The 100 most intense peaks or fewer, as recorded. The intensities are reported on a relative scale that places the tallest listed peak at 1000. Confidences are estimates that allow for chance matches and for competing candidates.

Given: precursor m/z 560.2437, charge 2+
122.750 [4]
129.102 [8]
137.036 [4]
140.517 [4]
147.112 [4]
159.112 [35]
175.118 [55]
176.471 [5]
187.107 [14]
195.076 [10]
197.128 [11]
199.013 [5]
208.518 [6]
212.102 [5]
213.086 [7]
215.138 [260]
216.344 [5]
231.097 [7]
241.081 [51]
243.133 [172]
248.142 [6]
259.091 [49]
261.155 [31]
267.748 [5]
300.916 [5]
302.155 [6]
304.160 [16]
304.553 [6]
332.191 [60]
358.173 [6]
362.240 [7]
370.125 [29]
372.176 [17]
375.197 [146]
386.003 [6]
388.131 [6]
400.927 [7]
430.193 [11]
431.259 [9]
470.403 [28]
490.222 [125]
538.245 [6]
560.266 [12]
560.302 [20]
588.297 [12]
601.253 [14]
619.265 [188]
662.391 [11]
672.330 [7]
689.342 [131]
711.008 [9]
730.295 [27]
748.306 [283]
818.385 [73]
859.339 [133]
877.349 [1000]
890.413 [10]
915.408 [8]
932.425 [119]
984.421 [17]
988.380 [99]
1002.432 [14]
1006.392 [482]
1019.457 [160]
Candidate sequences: {"IEEEEDAER": "99%"}
Modified residues: none
Formula: C44H70N12O22
Calculated monoisotopic mass: 1118.4728 Da
Explained intensity: 77%
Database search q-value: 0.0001
Stretches of unproven order: none
What each peak is:
y1 175.118
a2 215.138
int. EE-CO 231.097
int. EE-H2O 241.081
b2 243.133
int. EE 259.091
y2 304.160
y3-NH3 358.173
int. EEE-H2O 370.125
b3 372.176
y3 375.197
int. EEE 388.131
y4 490.222
y5-H2O 601.253
y5 619.265
y6-H2O 730.295
y6 748.306
y7-H2O 859.339
y7 877.349
y8-H2O 988.380
y8 1006.392

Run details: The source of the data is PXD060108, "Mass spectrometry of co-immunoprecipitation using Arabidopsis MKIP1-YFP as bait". Organism: Arabidopsis thaliana. Conditions of this sample: strain: Col-0; extract: anti-YFP co-immunoprecipitate. Protease: trypsin. Tandem mass spectra were obtained on Q Exactive. The peak lists were processed by MaxQuant, which moves fragments of known charge to their 1+ m/z.